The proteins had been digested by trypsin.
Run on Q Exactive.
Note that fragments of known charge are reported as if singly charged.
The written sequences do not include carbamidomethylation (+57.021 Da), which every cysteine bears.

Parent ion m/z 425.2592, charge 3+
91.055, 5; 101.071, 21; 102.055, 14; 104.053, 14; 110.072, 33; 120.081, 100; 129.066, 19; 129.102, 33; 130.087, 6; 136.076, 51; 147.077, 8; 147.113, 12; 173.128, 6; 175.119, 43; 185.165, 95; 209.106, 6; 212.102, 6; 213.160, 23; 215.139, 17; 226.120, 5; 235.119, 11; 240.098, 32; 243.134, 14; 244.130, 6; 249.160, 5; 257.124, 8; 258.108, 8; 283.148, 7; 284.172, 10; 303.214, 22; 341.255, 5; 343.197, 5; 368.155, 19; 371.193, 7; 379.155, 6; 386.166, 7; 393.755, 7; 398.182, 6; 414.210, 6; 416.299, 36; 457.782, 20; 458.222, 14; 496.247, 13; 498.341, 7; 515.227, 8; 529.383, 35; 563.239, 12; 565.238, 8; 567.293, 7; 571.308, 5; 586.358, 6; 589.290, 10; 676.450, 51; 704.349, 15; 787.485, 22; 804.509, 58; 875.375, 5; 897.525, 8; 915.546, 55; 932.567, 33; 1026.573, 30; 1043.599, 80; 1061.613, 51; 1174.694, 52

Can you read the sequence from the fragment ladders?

Precursor: m/z 425.2592; charge: 3+; neutral mass: 1272.756 Da.

y-ion ladder, read starting at the C-terminus, from H2O plus a proton (19.018):
y1 175.119: +156.101 = R
y2 303.214: +128.095 = K
y3 416.299: +113.085 = L/I
y4 529.383: +113.084 = L/I
y5 676.450: +147.067 = F
y6 804.509: +128.059 = Q
y7 932.567: +128.058 = Q
y8 1061.613: +129.046 = E
y9 1174.694: +113.081 = L/I
From the final y ion to the full peptide (MH+): 99.07 = V

VLEQQFLLKR, calculated mass 1272.755 Da, is the peptide that was matched. These steps cannot tell L from I.

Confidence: 99%
Assigned peaks: 175.119 y1 | 303.214 y2 | 416.299 y3 | 529.383 y4 | 676.450 y5 | 804.509 y6 | 932.567 y7 | 1061.613 y8 | 1174.694 y9 | 213.160 b2 | 787.485 y6-NH3 | 915.546 y7-NH3 | 1043.599 y8-H2O | 185.165 a2 | 215.139 int(LE-CO) | 240.098 int(EQ-H2O) | 243.134 int(LE) | 257.124 int(QQ) | 258.108 int(EQ) | 368.155 int(EQQ-H2O) | 371.193 int(LEQ) | 386.166 int(EQQ) | 101.071 imm. Q | 102.055 imm. E | 120.081 imm. F